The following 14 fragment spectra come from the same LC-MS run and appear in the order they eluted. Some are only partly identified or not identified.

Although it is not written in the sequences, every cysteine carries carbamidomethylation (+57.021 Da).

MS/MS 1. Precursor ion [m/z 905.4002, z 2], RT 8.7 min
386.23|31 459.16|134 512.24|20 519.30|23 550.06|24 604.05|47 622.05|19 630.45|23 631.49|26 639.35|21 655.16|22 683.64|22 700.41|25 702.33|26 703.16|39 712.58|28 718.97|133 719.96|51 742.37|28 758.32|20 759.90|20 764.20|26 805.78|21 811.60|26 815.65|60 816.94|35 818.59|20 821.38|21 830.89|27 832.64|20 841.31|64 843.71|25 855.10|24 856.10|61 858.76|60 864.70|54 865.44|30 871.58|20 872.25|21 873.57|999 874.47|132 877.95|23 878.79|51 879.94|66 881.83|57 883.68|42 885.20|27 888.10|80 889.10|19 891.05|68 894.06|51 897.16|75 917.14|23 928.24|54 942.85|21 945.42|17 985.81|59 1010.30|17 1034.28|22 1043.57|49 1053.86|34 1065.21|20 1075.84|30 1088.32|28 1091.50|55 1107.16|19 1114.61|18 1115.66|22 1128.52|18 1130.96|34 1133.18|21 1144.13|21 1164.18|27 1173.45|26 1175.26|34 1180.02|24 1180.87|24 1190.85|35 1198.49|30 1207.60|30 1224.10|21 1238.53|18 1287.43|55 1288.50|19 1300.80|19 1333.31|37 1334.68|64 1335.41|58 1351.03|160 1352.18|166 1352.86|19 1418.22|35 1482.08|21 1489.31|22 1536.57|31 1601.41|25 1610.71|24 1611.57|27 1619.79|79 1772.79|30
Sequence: KAEM[Oxidation]QDMQNSGN[Deamidated]GQVR (95%)
Elemental formula: C69H116N24O29S2 | Calculated mass: 1808.7781 Da | Mass error: +4.3 ppm | Backbone bonds with an ion: 3 of 15
Explained peaks: y10 (1091.50), y14 (1610.71), b6 (718.97), b14 (1536.57), b6-NH3 (702.33), y4 or b4-NH3 (459.16), b6 iso1 (719.96), y14 iso1 (1611.57)

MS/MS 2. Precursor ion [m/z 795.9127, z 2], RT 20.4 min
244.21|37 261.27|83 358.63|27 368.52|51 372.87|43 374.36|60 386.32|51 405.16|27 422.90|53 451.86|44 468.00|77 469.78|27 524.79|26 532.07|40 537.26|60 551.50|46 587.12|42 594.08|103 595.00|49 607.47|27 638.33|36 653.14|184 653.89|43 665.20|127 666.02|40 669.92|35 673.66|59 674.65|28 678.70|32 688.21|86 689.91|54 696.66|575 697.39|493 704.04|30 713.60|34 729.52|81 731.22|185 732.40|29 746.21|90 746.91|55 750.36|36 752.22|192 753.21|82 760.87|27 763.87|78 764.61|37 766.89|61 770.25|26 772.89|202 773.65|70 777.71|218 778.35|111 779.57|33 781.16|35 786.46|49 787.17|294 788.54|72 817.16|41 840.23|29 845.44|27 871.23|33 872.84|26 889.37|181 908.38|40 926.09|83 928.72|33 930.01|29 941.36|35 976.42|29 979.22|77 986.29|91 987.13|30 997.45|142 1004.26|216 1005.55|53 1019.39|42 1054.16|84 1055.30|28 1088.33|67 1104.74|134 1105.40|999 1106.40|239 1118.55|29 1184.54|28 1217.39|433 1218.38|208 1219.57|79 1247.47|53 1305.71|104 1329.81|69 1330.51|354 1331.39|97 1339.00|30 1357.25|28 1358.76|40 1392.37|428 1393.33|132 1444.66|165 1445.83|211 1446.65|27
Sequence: VVSSITS[Formyl]HSAGYLNK (90%)
Elemental formula: C69H111N19O24 | Calculated mass: 1589.8049 Da | Mass error: +3.7 ppm | Backbone bonds with an ion: 13 of 14
Explained peaks: y2 (261.27), y4 (537.26), y5 (594.08), y6 (665.20), y7 (752.22), y8 (889.37), y9 (1004.26), y10 (1105.40), y12 (1305.71), y12^2 (653.14), y13 (1392.37), y13^2 (696.66), y14^2 (746.21), b6 (587.12), b9 (926.09), b10 (997.45), b11 (1054.16), b12 (1217.39), b13 (1330.51), b14 (1444.66), y8-H2O (871.23), y9-H2O (986.29), y10-NH3 (1088.33), b5-H2O (468.00), b9-H2O (908.38), y5 iso1 (595.00), y6 iso1 (666.02), y7 iso1 (753.21), y9-H2O iso1 (987.13), b11 iso1 (1055.30), y10 iso1 (1106.40), b13 iso1 (1331.39), y13 iso1 (1393.33)

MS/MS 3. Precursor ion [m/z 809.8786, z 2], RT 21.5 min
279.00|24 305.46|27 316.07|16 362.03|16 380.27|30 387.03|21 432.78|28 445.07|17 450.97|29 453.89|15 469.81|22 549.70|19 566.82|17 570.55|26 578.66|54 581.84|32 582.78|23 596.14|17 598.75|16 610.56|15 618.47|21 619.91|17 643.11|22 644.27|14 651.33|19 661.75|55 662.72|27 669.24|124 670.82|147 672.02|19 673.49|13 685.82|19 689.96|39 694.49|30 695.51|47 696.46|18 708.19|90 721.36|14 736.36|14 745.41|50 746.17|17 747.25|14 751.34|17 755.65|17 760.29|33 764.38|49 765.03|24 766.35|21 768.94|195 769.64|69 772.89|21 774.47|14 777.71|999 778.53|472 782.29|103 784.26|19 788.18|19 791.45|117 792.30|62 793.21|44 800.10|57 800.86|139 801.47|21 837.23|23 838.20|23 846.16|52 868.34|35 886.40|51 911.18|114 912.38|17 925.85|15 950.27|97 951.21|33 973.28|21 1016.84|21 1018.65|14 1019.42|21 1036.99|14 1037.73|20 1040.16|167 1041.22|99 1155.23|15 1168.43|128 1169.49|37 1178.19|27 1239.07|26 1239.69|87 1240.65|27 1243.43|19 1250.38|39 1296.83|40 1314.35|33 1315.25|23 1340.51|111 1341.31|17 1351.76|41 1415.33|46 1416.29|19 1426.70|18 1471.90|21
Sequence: M[Oxidation]MTAKEEISNYTGK (90%); MM[Oxidation]TAKEEISNYTGK (5%)
Elemental formula: C67H111N17O25S2 | Calculated mass: 1617.7378 Da | Mass error: +3.0 ppm | Backbone bonds with an ion: 8 of 13
Explained peaks, assuming the first: y6 (669.24), y7 (782.29), y8 (911.18), y9 (1040.16), y10 (1168.43), y12 (1340.51), y12^2 (670.82), b2 (279.00), b4 (450.97), b6 (708.19), b7 (837.23), b8 (950.27), b11 (1314.35), b12 (1415.33), b9-H2O (1019.42), parent-H2O^2 (800.86), y8 iso1 (912.38), b8 iso1 (951.21), y9 iso1 (1041.22), y10 iso1 (1169.49), b11 iso1 (1315.25), y12 iso1 (1341.31), b12 iso1 (1416.29)

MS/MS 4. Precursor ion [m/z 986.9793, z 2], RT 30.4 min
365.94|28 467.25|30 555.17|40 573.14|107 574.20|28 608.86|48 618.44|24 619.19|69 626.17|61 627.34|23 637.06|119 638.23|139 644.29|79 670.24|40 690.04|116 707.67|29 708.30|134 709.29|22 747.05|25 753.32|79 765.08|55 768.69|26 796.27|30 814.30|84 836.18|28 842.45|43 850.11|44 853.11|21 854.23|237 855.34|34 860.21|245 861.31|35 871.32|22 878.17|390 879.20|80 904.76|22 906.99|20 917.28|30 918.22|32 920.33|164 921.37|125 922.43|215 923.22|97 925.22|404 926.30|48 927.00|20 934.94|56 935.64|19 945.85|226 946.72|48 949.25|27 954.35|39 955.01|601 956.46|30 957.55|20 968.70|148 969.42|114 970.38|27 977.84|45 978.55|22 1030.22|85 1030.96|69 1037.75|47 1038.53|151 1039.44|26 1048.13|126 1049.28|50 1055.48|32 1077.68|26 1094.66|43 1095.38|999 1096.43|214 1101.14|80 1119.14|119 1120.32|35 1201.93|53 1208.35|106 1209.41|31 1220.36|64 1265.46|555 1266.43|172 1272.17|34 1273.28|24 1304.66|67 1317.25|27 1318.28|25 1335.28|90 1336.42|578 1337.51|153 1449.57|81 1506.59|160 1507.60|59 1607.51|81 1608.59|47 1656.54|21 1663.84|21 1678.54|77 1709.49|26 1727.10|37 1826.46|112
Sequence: MM[Dioxidation]ATGIAGIGLATDSM[Oxidation]SAVK (75%); M[Dioxidation]MATGIAGIGLATDSM[Oxidation]SAVK (10%)
Explained peaks, assuming the first: y6 (638.23), y7 (753.32), y8 (854.23), y9 (925.22), y10 (1038.53), y11 (1095.38), y12 (1208.35), y13 (1265.46), y14 (1336.42), y15 (1449.57), y16 (1506.59), y17 (1607.51), b3 (365.94), b6 (637.06), b7 (708.30), b8 (765.08), b9 (878.17), b11 (1048.13), b12 (1119.14), b13 (1220.36), b14 (1335.28), b17 (1656.54), b19 (1826.46), y8-H2O (836.18), b6-H2O (619.19), b7-H2O (690.04), b8-H2O (747.05), b9-H2O (860.21), b10-H2O (917.28), b11-H2O (1030.22), b18-H2O (1709.49), a9 (850.11), parent-H2O^2 (977.84), b7 iso1 (709.29), y8 iso1 (855.34), b9-H2O iso1 (861.31), b9 iso1 (879.20), y9 iso1 (926.30), y10 iso1 (1039.44), b11 iso1 (1049.28), y11 iso1 (1096.43), b12 iso1 (1120.32), y12 iso1 (1209.41), y13 iso1 (1266.43), y14 iso1 (1337.51), y16 iso1 (1507.60), y17 iso1 (1608.59)

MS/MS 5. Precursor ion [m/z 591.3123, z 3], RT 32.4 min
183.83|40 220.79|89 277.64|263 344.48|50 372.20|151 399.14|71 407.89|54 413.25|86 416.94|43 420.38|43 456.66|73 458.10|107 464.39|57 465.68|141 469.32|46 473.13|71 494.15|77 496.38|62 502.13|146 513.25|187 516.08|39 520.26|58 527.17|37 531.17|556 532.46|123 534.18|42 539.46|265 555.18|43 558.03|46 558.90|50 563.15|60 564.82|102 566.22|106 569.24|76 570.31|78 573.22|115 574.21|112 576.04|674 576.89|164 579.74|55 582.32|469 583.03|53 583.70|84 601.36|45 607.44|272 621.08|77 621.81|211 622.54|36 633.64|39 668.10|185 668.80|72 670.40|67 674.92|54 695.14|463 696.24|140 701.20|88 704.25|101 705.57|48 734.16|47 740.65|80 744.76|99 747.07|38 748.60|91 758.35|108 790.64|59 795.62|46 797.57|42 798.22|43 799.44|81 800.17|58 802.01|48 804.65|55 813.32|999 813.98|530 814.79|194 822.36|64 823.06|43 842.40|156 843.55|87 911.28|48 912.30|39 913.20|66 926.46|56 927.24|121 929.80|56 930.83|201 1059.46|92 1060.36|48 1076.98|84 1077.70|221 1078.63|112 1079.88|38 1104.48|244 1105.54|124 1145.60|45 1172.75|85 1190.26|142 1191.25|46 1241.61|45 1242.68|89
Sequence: TRNPIIFS[Formyl]FHPSAEK (75%)
Explained peaks: y5 (531.17), y6 (668.10), y8^2 (465.68), y9^2 (539.46), y12^2 (701.20), y13^2 (758.35), b3 (372.20), b4 (469.32), b5 (582.32), b6 (695.14), b7 (842.40), b9 (1104.48), b10 (1241.61), b10^2 (621.81), b14^2 (813.32), y5-H2O (513.25), b12-H2O^2 (704.25), b6 iso1 (696.24), b7 iso1 (843.55), b9 iso1 (1105.54)

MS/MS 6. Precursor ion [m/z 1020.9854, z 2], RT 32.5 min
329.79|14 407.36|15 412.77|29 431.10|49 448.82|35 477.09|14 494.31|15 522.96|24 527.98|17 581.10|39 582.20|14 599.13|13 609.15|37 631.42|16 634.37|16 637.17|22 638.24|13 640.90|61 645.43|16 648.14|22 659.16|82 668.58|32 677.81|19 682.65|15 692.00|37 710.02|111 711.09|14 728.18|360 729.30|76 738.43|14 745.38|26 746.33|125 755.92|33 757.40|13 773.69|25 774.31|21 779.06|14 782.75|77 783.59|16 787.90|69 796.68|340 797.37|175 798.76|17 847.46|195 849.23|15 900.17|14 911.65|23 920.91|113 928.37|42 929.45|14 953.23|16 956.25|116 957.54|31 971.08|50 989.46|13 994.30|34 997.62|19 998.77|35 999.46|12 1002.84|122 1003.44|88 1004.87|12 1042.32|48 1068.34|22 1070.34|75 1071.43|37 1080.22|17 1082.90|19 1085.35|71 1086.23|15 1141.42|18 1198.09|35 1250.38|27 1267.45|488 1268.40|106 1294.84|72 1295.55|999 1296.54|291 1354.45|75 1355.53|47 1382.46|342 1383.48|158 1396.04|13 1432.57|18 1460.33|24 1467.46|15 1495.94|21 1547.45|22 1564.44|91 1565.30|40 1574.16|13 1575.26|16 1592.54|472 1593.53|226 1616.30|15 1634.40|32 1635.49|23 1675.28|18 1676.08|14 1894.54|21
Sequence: EAFTPLSPGANPSYS[Formyl]SPYK (65%); EAFTPLSPGANPS[Formyl]YSSPYK (25%)
Explained peaks, assuming the first: y5 (609.15), y8 (956.25), y9 (1070.34), y12 (1295.55), y12^2 (648.14), y13 (1382.46), y15 (1592.54), y15^2 (796.68), y16^2 (847.46), y17^2 (920.91), b6 (659.16), b7 (746.33), b11 (1085.35), b14 (1432.57), b15 (1547.45), b4-H2O (431.10), b7-H2O (728.18), b11-NH3 (1068.34), b7-H2O iso1 (729.30), y9 iso1 (1071.43), b11 iso1 (1086.23), y12 iso1 (1296.54), y13 iso1 (1383.48), y15 iso1 (1593.53)

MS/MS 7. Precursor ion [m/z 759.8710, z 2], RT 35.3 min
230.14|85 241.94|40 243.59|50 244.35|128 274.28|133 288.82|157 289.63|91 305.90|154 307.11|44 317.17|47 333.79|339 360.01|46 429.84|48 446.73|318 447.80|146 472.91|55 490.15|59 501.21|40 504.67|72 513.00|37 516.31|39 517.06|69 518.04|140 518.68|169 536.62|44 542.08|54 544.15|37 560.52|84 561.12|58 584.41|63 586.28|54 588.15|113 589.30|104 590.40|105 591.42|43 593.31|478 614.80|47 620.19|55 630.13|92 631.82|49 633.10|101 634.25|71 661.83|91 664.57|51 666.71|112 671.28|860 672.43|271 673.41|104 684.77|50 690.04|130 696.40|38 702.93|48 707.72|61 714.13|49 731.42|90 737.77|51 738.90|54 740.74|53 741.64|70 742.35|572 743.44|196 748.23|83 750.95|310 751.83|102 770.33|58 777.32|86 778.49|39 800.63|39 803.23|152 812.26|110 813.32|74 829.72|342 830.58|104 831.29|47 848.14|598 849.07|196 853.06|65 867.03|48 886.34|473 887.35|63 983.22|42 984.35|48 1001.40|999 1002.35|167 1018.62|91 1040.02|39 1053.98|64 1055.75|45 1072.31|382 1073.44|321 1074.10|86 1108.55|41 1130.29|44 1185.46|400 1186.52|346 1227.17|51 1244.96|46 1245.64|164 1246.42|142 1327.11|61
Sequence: WFLAN[Deamidated]GSAPGQDVR (99%)
Elemental formula: C68H99N19O21 | Calculated mass: 1517.7263 Da | Mass error: +0.8 ppm | Backbone bonds with an ion: 10 of 13
Explained peaks: y2 (274.28), y4 (517.06), y6 (671.28), y7 (742.35), y9 (886.34), y10 (1001.40), y11 (1072.31), y12 (1185.46), y12^2 (593.31), y13^2 (666.71), b2 (333.79), b4 (518.04), b5 (633.10), b6 (690.04), b7 (777.32), b8 (848.14), b12 (1245.64), y8-NH3 (812.26), b8-NH3 (831.29), a2 (305.90), a4 (490.15), parent-H2O^2 (750.95), y6 iso1 (672.43), y7 iso1 (743.44), b7 iso1 (778.49), y8-NH3 iso1 (813.32), b8 iso1 (849.07), y9 iso1 (887.35), y11 iso1 (1073.44), y12 iso1 (1186.52)

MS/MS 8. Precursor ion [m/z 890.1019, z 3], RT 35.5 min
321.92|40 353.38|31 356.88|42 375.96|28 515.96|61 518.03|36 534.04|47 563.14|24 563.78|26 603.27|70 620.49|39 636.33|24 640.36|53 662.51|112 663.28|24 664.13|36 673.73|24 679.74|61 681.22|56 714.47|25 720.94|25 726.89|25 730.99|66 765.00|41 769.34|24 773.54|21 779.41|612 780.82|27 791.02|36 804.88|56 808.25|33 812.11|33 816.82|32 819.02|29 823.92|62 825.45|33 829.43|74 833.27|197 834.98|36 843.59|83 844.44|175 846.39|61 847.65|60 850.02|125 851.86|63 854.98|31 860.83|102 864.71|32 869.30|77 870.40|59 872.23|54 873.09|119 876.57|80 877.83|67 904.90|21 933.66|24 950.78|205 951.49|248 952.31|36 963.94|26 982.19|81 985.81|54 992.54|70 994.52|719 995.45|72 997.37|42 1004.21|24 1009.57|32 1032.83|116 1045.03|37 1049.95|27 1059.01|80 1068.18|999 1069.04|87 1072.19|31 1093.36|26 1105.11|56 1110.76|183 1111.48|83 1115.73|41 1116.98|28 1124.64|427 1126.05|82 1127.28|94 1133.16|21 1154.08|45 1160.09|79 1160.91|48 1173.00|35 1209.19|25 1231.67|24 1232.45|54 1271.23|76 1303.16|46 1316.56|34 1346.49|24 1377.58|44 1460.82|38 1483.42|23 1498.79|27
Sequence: VSYAIFSDVEPNPT[Formyl]TDTVNRGTEK (15%); VSYAIFSDVEPNPTT[Formyl]DTVNRGTEK (15%)
Explained peaks, assuming the first: y13 (1460.82), y13^2 (730.99), y14^2 (779.41), y17^2 (950.78), y18^2 (994.52), y19^2 (1068.18), y20^2 (1124.64), y21^2 (1160.09), b6 (681.22), b10 (1111.48), y19-H2O^2 (1059.01)

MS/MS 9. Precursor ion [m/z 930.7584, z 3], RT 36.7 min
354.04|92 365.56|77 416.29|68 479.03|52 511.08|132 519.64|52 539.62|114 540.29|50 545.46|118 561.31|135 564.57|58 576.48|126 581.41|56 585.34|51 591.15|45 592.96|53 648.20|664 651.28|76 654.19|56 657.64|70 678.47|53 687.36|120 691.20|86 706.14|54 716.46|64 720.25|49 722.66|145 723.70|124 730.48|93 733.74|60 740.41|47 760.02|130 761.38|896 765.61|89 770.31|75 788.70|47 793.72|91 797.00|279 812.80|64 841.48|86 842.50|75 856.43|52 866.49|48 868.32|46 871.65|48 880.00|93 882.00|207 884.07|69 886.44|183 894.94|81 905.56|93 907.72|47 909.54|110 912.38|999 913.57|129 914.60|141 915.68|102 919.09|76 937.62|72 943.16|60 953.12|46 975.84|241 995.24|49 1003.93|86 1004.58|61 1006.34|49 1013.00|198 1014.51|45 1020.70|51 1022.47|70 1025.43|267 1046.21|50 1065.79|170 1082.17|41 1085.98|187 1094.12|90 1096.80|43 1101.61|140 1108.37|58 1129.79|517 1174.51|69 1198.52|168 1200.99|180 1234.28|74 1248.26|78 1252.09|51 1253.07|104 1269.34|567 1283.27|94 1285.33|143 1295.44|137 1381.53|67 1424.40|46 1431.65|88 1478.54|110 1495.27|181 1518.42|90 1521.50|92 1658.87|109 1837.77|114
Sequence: FLQTLYNM[Oxidation]GNAPEPNMTLM[Dioxidation]WNEK (30%)
Explained peaks: y10 (1295.44), y10^2 (648.20), y11 (1424.40), y12 (1521.50), y12^2 (761.38), y17^2 (1013.00), b11 (1269.34), b16 (1837.77), b20^2 (1200.99), y17-H2O^2 (1003.93), b5-H2O (585.34), b14^2 or y13^2 (797.00), b10 or y9 (1198.52)

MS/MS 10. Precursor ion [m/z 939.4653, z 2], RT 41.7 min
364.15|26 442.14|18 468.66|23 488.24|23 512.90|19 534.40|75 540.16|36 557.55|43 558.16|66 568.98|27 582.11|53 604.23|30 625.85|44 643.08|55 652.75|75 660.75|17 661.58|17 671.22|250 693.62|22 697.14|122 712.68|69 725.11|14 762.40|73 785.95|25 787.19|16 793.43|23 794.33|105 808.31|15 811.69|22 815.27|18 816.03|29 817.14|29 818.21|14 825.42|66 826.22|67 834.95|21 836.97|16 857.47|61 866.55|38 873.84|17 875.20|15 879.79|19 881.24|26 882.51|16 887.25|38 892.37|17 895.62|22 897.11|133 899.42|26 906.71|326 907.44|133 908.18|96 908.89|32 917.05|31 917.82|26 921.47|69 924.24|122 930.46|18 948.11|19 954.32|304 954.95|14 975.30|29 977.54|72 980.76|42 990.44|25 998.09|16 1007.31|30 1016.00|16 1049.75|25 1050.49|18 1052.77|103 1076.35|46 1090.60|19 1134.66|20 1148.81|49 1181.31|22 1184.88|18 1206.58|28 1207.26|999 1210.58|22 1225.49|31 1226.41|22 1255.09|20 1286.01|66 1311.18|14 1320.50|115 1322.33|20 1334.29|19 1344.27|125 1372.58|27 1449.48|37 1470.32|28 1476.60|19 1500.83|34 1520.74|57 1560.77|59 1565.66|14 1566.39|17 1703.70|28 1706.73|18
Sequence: MLIAELPGVGAEYPM[Oxidation]S[Formyl]R (85%)
Elemental formula: C82H132N20O26S2 | Calculated mass: 1876.9063 Da | Mass error: +5.2 ppm | Backbone bonds with an ion: 11 of 16
Explained peaks: y5 (697.14), y6 (826.22), y7 (897.11), y8 (954.32), y11 (1207.26), y11^2 (604.23), y12 (1320.50), y13 (1449.48), y14 (1520.74), b5 (558.16), b6 (671.22), b8 (825.42), b9 (924.24), b12 (1181.31), b13 (1344.27), b16 (1703.70), b5-H2O (540.16), b9-NH3 (907.44)

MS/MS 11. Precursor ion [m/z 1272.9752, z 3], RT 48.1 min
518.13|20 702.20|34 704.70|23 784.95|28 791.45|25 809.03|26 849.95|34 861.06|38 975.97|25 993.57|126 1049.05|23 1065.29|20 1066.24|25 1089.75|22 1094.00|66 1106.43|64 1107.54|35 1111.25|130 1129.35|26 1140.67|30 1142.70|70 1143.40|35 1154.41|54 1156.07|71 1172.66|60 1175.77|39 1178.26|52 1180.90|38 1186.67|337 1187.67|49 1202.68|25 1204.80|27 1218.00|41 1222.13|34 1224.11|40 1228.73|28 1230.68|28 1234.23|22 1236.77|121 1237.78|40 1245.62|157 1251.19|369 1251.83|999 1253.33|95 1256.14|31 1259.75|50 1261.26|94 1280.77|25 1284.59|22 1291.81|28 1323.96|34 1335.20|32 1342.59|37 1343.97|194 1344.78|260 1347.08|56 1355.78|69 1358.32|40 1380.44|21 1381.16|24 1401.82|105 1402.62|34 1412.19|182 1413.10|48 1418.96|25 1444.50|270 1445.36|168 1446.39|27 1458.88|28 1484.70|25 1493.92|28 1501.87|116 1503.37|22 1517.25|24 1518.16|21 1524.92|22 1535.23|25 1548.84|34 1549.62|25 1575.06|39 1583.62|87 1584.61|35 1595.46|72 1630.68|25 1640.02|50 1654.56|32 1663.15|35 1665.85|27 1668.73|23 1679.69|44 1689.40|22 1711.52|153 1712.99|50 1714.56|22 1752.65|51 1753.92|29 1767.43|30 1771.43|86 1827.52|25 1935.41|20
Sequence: M[Oxidation]GADFLYSLDTLHDRLNANAHPIQLPIGSEDTFK as its M+1 isotope (85%)
Elemental formula: C169H259N45O54S | Calculated mass: 3814.8625 Da | Backbone bonds with an ion: 11 of 33
Explained peaks: y9 (993.57), y10 (1106.43), y13 (1444.50), y22^2 (1236.77), y24^2 (1343.97), y25^2 (1401.82), y27^2 (1501.87), y28^2 (1583.62), b10 (1129.35), b14 (1595.46), b21^2 (1186.67), b24^2 (1355.78), b25^2 (1412.19), b27^2 (1517.25), b31^2 (1711.52), y20^2 or b10-H2O (1111.25), y10 iso1 (1107.54), y13 iso1 (1445.36)

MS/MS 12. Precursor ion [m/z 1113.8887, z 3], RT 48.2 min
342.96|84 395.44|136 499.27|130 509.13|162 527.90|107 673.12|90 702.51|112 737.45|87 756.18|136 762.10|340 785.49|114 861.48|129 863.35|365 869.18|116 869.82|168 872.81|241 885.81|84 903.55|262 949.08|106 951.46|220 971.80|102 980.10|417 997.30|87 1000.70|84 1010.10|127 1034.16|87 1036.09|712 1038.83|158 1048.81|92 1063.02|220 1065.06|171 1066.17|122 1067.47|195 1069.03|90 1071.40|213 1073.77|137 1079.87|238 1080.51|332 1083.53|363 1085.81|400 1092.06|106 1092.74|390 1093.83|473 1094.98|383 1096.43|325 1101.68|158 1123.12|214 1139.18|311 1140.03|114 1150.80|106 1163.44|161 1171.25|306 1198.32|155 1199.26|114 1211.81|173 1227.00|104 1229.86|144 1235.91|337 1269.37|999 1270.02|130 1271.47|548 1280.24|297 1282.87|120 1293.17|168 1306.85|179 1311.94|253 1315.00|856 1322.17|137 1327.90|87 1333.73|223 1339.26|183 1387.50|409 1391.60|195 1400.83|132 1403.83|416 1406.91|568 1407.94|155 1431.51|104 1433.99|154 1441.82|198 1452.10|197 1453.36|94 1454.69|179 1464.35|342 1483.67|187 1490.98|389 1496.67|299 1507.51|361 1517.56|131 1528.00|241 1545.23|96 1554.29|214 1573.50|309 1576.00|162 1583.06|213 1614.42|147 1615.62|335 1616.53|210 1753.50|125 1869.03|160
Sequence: VLINSPSSQAGIGDLYNNNIAS[Formyl]LTLGCGSYGR (35%)
Explained peaks: y7 (756.18), y8 (869.18), y10 (1083.53), y11 (1198.32), y12 (1269.37), y14 (1496.67), y16^2 (863.35), y18^2 (1000.70), y24^2 (1271.47), y25^2 (1315.00), y27^2 (1406.91), y29^2 (1507.51), b10 (997.30), b16 (1615.62), b20^2 (1036.09), b21^2 (1071.40), b24^2 (1235.91), b31^2 (1583.06), b5-H2O (509.13), b24-H2O^2 (1227.00), b29-H2O^2 (1464.35), y11 iso1 (1199.26), b16 iso1 (1616.53)

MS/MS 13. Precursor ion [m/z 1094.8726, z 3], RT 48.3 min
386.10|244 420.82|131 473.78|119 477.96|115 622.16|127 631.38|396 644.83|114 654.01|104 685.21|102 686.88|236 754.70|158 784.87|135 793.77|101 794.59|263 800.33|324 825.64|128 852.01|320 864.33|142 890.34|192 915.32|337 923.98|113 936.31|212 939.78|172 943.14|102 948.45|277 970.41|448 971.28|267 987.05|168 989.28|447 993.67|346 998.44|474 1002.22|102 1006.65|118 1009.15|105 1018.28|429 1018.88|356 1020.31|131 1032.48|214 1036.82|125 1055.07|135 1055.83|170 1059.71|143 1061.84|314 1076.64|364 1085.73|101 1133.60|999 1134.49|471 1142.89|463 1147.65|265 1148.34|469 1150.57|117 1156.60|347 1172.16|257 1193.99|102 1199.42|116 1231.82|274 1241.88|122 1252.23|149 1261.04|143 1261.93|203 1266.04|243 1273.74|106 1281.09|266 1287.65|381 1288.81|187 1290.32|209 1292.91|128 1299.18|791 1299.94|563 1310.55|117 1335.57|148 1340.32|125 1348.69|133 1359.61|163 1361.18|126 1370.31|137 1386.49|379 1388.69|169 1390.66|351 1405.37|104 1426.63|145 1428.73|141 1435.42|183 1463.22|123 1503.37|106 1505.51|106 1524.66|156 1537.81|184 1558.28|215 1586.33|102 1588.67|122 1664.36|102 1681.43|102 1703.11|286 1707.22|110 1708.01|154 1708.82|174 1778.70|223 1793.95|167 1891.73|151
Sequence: GGDRVTSQNQEDQYEALEKYGIDLVQAVR as its M+1 isotope (85%)
Elemental formula: C139H221N41O51 | Calculated mass: 3280.5960 Da | Backbone bonds with an ion: 14 of 28
Explained peaks: y6 (685.21), y7 (800.33), y9 (970.41), y10 (1133.60), y11^2 (631.38), y12 (1390.66), y17^2 (998.44), y18^2 (1055.83), y23^2 (1348.69), y26^3 (1018.28), b4 (386.10), b9 (915.32), b12 (1287.65), b16 (1778.70), b16^2 (890.34), b17 (1891.73), b20^2 (1156.60), b22^2 (1241.88), b23^2 (1299.18), b25^2 (1405.37), b20-H2O^2 (1147.65), y9 iso1 (971.28), y10 iso1 (1134.49), b12 iso1 (1288.81)

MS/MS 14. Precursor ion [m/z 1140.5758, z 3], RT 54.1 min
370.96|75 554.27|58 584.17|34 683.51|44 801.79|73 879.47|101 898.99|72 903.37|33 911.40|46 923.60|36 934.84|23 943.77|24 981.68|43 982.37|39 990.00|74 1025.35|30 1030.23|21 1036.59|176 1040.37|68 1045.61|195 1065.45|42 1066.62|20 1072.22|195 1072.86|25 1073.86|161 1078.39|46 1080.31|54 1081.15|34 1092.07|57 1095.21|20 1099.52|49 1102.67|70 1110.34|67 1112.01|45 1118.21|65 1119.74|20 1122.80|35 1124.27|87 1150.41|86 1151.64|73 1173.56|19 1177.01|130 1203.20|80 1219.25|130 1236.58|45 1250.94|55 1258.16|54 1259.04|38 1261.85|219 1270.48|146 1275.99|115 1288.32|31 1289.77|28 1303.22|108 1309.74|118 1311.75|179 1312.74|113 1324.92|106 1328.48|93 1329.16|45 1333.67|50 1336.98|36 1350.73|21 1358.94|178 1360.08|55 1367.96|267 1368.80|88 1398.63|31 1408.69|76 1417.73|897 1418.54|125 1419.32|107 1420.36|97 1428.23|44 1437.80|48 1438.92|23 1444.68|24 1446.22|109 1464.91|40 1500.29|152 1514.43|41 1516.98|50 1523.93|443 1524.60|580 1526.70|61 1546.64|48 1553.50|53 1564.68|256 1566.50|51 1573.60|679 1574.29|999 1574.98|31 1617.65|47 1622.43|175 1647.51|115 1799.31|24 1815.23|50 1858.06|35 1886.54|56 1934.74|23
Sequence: GQFGHVWVEFTPNEEGAGFAFENAIVGGVVPR as its M+2 isotope (99%)
Elemental formula: C158H225N41O45 | Calculated mass: 3416.6578 Da | Backbone bonds with an ion: 12 of 31
Explained peaks: y7 (683.51), y10 (981.68), y13 (1328.48), y21^2 (1065.45), b8 (911.40), b9 (1040.37), b15^2 (879.47), b19^2 (1045.61), b22^2 (1219.25), b23^2 (1275.99), b25^2 (1367.96), b26^2 (1417.73), b29^2 (1524.60), b30^2 (1573.60), b31^2 (1622.43), b11-H2O (1270.48), b19-H2O^2 (1036.59), b30-H2O^2 (1564.68), b20-H2O^2 or y30-H2O^3 (1072.22), b24^2 or y13-NH3 (1311.75), b27^2 or y27^2 (1446.22)

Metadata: The sample comes from Trichococcus patagoniensis. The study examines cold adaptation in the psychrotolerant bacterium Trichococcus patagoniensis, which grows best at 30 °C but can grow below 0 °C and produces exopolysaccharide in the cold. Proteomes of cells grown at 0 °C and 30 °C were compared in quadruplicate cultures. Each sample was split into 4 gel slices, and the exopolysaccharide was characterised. Protease: trypsin. Instrument = LTQ Orbitrap; fragmentation = CID. Fragment m/z values are accurate only to about 0.5.